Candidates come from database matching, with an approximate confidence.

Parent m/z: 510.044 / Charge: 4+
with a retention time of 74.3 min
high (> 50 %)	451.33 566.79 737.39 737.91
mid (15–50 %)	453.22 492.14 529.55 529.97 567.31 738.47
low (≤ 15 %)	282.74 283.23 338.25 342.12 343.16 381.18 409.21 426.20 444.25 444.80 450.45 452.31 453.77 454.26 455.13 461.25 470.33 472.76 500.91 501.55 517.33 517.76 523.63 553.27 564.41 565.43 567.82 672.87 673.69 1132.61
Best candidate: (tmtpro)-HYVDTLVPDELK(tmtpro)
Posterior probability: 90%
Modified residues: a TMTpro tag on the N-terminus and a TMTpro tag on K12; Backbone bonds with an ion: 5 of 11; Organism: Streptomyces formicae; Order not fixed by the main ion series: H1-L6, P8-D9
Explained peaks:
y_1 451.33
y_2 564.41
y_2²⁺ 282.74
y_5²⁺ 453.22
b_6²⁺ 517.33
b_7 1132.61
b_7²⁺ 566.79
b_9²⁺ 672.87
b_10²⁺ 737.39
y_1 M+1 452.31
y_2 M+1 565.43

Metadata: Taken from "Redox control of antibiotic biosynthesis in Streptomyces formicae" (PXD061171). This one is from Streptomyces formicae. The sample: material: whole-cell biomass; medium: SFM agar; time: 5 days growth. The protease used was trypsin. Fragmentation by CID; spectra measured on Orbitrap Eclipse. Fragment m/z values are accurate only to about 0.5.